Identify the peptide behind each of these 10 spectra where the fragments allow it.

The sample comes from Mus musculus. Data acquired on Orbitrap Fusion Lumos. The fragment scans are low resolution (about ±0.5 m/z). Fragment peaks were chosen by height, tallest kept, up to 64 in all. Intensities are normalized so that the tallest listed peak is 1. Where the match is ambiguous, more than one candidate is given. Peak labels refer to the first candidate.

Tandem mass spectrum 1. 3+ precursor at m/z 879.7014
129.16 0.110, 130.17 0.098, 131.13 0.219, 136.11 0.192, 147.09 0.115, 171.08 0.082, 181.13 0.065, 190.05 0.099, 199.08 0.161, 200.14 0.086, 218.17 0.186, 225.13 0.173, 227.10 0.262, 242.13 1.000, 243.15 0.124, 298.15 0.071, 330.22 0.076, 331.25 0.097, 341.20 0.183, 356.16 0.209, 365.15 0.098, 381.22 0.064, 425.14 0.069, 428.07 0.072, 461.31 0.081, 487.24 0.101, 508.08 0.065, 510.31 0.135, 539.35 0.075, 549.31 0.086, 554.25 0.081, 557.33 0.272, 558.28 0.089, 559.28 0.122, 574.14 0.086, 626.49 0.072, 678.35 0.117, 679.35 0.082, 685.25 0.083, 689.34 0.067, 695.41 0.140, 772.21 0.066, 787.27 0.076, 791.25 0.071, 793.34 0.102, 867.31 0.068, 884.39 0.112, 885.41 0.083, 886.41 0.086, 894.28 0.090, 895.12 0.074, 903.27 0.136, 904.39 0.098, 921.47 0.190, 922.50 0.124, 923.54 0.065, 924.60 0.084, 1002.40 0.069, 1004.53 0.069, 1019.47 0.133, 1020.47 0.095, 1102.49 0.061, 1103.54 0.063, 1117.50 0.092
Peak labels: nothing assigned
Candidate: no confident match

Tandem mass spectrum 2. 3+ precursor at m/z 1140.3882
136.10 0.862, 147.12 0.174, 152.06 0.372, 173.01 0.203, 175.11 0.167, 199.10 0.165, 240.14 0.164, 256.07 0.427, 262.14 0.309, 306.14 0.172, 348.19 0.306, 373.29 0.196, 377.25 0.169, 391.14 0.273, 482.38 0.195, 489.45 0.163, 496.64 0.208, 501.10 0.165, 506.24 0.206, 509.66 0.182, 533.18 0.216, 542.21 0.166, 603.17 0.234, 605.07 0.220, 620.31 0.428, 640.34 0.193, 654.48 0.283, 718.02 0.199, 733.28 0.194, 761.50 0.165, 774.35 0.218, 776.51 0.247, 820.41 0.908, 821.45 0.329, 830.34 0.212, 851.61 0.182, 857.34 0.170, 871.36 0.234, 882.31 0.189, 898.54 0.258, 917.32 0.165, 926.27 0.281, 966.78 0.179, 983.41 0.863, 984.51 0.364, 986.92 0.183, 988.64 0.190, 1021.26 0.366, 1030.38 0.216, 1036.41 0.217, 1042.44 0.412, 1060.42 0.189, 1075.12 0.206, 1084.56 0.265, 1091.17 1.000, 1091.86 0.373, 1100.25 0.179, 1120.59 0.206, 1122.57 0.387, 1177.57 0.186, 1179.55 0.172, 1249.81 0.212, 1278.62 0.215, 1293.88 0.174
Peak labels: nothing assigned
Candidate: unknown

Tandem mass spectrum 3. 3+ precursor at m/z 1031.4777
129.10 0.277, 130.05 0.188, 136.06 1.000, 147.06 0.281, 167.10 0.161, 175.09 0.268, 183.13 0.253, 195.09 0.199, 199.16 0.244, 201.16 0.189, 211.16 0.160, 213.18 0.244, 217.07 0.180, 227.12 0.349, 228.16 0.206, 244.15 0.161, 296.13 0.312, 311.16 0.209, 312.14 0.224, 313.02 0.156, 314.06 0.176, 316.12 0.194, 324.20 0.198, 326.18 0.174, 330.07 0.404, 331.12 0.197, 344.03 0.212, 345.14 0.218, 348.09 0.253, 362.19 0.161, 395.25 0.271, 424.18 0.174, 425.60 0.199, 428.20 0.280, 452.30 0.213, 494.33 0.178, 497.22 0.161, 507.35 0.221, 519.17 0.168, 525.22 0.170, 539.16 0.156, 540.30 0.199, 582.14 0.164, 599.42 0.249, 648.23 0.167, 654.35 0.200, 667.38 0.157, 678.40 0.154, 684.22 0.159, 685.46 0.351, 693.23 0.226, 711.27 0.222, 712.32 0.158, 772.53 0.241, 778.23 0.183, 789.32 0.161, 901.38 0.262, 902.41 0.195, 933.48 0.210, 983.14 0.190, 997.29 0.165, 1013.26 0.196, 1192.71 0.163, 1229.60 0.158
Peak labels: nothing assigned
Candidate: not identified

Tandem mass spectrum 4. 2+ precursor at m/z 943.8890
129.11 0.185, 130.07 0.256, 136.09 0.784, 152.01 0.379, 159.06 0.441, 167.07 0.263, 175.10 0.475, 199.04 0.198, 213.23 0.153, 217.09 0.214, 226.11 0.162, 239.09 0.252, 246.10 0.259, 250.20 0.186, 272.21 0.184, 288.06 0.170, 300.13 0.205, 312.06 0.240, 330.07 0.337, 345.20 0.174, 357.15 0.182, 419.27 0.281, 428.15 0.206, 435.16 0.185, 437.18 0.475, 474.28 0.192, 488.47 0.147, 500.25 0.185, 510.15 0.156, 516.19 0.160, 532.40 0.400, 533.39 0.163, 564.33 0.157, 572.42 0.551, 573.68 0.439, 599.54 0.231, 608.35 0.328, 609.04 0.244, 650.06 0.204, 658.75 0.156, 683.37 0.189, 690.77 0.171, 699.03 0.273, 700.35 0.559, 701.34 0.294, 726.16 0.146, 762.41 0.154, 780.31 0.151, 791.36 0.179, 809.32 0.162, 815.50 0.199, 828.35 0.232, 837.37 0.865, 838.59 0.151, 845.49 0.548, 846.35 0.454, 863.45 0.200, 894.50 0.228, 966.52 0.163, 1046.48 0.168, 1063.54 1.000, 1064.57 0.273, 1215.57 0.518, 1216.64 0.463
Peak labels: 159.06 -> b2, 175.10 -> y1, 246.10 -> b3, 288.06 -> y2, 357.15 -> b4-H2O, 419.27 -> y8++, 532.40 -> y10++, 572.42 -> y6, 683.37 -> y7-NH3, 700.35 -> y7, 701.34 -> y7 13C, 726.16 -> b7-H3PO4, 837.37 -> y8, 966.52 -> y9, 1046.48 -> y10-NH3, 1063.54 -> y10, 1064.57 -> y10 13C
Candidate: SASETS(ph)T(ph)PEHQGGGLLR
Confidence in the match: 40%
Lower-ranked matches: SASET(ph)ST(ph)PEHQGGGLLR (20%); SAS(ph)ETST(ph)PEHQGGGLLR (20%); SASET(ph)S(ph)TPEHQGGGLLR (5%); something else (15%)
Protein's organism: Mus musculus

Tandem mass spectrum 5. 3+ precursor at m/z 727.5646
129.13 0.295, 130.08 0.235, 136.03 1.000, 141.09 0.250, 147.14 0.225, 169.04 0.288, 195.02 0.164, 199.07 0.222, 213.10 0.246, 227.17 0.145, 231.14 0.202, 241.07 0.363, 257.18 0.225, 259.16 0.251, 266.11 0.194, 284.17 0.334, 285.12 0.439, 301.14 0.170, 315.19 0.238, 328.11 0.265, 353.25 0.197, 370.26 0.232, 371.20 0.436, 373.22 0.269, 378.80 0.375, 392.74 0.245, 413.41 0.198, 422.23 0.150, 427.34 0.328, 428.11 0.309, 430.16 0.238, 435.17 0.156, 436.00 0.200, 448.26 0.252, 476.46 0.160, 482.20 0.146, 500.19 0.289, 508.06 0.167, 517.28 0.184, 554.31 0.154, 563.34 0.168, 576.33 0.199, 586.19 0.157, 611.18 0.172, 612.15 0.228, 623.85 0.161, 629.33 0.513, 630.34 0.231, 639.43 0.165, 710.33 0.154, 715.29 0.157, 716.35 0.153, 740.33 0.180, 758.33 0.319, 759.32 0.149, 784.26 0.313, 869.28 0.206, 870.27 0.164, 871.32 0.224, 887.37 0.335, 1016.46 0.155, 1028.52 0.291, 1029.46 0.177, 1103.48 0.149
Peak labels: 129.13 -> y1-H2O, 136.03 -> immonium Y, 147.14 -> y1, 257.18 -> a2, 259.16 -> b4-H3PO4++, 266.11 -> y2-H2O, 284.17 -> y2, 285.12 -> b2, 315.19 -> y5++, 371.20 -> y3, 430.16 -> b3-H2O, 448.26 -> b3, 482.20 -> y4-H2O, 500.19 -> y4, 629.33 -> y5, 630.34 -> y5 13C, 740.33 -> y6-H2O, 758.33 -> y6, 759.32 -> y6 13C, 887.37 -> y7, 1016.46 -> y8, 1103.48 -> y9
Candidate: HFYS(ph)S(ph)S(ph)ESEEEEESHK
Confidence in the match: 80%
Lower-ranked matches: HFYS(ph)S(ph)SES(ph)EEEEESHK (10%); HFYS(ph)SS(ph)ES(ph)EEEEESHK (5%)
Protein's organism: Mus musculus

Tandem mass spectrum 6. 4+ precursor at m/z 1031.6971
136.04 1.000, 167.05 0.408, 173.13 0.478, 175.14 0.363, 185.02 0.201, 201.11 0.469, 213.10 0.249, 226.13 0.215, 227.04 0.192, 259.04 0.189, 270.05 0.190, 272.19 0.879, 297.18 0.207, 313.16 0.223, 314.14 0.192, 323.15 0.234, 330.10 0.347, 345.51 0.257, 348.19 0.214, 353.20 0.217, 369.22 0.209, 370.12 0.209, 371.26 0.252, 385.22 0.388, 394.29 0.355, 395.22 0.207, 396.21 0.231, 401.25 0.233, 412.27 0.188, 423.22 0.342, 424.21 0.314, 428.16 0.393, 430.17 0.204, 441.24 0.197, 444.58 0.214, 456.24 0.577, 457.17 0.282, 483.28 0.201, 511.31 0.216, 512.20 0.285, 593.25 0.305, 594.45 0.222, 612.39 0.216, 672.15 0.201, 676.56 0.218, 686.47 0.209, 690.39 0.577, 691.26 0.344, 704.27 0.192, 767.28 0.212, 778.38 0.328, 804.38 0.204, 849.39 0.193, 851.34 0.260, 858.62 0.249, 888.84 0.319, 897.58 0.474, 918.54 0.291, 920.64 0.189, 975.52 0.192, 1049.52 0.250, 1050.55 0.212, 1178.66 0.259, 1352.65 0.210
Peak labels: nothing assigned
Candidate: no confident match

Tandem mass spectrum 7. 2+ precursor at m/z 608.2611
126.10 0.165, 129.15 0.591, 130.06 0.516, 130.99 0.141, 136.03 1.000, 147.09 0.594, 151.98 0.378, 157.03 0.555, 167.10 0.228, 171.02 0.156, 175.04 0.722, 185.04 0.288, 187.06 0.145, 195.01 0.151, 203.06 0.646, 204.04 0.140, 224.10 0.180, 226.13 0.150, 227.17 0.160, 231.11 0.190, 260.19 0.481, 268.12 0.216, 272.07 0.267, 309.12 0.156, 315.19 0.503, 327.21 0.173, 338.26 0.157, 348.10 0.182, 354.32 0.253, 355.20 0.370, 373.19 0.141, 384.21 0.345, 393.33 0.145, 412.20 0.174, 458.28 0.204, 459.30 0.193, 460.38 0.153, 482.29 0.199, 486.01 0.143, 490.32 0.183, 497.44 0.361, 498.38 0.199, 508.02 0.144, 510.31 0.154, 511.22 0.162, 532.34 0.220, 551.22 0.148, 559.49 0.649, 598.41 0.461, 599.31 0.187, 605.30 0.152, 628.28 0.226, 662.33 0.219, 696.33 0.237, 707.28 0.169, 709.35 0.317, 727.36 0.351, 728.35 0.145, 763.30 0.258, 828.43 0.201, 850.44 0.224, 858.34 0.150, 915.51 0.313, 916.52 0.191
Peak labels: 129.15 -> y1-H2O, 147.09 -> y1, 167.10 -> b2-H3PO4, 260.19 -> y2, 268.12 -> b3-H3PO4, 348.10 -> b3-H2O, 355.20 -> b4-H3PO4, 490.32 -> y4, 559.49 -> parent-H3PO4++, 605.30 -> y5, 628.28 -> b7-H3PO4, 662.33 -> y6, 763.30 -> y7, 850.44 -> y8, 858.34 -> b9-H3PO4
Candidate: S(ph)PTSTGDTELK
Confidence in the match: 90%
Lower-ranked matches: SPT(ph)STGDTELK (10%)
Calculated mass: 1214.5068 Da
Mass error: +0.7 ppm
Protein's organism: Mus musculus
Residues whose order the peaks leave open: S1-T3, T8-E9

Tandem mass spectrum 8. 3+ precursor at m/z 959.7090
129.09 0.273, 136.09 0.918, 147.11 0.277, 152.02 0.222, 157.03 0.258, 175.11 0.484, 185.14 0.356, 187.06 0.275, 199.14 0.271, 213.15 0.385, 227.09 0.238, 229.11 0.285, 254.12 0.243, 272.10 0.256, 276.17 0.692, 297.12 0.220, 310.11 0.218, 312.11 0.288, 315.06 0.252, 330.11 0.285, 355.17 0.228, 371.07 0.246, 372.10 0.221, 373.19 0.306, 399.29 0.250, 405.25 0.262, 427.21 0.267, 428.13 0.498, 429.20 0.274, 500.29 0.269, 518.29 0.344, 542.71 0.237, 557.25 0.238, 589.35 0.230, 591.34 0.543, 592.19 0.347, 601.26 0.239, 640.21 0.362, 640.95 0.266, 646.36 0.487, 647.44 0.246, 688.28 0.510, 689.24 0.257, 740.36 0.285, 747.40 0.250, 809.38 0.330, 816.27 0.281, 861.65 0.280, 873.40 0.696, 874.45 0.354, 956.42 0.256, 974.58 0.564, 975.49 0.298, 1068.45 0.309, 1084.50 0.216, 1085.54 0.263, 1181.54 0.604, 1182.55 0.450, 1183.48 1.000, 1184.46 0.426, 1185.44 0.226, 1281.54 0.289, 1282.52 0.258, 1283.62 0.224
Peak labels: 157.03 -> y1-H2O, 175.11 -> y1, 276.17 -> y2, 405.25 -> y3, 500.29 -> y4-H2O, 518.29 -> y4, 589.35 -> y5, 601.26 -> y11++, 646.36 -> y6, 647.44 -> y6 13C, 688.28 -> b6, 689.24 -> b6 13C, 740.36 -> y13-H2O++, 747.40 -> y7, 873.40 -> y9-H3PO4, 874.45 -> y9-H3PO4 13C, 974.58 -> y10-H3PO4, 975.49 -> y10-H3PO4 13C, 1068.45 -> b10-H3PO4, 1183.48 -> b11-H3PO4, 1184.46 -> b11-H3PO4 13C, 1281.54 -> b11, 1282.52 -> b11 13C
Candidate: SDISERPS(ph)VDDVES(ph)ETGS(ph)TGALETR
Confidence in the match: 45%
Lower-ranked matches: S(ph)DISERPSVDDVES(ph)ETGS(ph)TGALETR (35%); SDIS(ph)ERPSVDDVES(ph)ETGS(ph)TGALETR (5%); something else (15%)
Protein's organism: Mus musculus

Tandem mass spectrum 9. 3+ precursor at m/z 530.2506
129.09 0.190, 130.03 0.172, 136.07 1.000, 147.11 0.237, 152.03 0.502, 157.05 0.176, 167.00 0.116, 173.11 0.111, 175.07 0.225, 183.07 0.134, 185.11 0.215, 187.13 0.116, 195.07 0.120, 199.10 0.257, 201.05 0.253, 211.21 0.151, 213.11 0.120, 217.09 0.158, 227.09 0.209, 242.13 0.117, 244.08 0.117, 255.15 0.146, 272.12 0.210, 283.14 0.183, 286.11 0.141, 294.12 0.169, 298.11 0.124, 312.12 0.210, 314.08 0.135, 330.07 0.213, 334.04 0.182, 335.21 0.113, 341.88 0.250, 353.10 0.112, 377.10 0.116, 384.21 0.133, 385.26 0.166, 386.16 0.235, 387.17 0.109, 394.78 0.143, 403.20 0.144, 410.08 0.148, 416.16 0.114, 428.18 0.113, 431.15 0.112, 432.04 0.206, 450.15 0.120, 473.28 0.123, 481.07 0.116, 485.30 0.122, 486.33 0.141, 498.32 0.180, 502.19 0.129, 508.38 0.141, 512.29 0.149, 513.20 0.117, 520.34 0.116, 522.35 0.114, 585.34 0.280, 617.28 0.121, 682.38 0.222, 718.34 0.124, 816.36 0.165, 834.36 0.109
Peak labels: nothing assigned
Candidate: unidentified

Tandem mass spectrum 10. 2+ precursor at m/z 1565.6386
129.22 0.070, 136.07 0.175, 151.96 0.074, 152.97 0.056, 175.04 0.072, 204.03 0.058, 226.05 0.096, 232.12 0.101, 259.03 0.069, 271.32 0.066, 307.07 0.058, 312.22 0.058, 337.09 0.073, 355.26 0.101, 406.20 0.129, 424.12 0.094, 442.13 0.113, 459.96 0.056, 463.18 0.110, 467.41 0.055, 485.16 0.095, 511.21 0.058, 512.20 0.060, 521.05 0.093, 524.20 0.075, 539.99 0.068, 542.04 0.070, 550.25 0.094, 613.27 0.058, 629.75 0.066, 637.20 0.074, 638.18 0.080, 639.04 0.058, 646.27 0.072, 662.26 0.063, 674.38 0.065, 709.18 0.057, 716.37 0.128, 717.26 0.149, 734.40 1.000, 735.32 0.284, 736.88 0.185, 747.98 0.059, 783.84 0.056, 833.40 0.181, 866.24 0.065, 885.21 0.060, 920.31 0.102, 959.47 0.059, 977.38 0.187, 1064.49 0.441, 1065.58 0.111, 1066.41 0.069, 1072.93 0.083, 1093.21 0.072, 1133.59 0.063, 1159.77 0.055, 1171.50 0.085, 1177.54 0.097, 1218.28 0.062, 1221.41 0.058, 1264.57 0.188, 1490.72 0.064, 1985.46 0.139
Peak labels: 175.04 -> y1, 232.12 -> y2, 355.26 -> b3-H2O, 406.20 -> y4, 442.13 -> b4-H3PO4, 463.18 -> y5, 512.20 -> a4, 550.25 -> y6, 716.37 -> y8-H2O, 717.26 -> y8-NH3, 734.40 -> y8, 735.32 -> y8 13C, 736.88 -> y16-H2O++, 833.40 -> y9, 920.31 -> y10, 959.47 -> y11-H2O, 977.38 -> y11, 1064.49 -> y12, 1065.58 -> y12 13C, 1177.54 -> y13, 1264.57 -> y14, 1490.72 -> y16
Candidate: EDKS(ph)PSEESTTTTS(ph)PESISGSVPSSGSSGR
Confidence in the match: 25%
Lower-ranked matches: EDKSPS(ph)EESTTTTS(ph)PESISGSVPSSGSSGR (5%); EDKS(ph)PSEESTTTT(ph)SPESISGSVPSSGSSGR (5%); EDKSPSEESTTTT(ph)S(ph)PESISGSVPSSGSSGR (5%); something else (60%)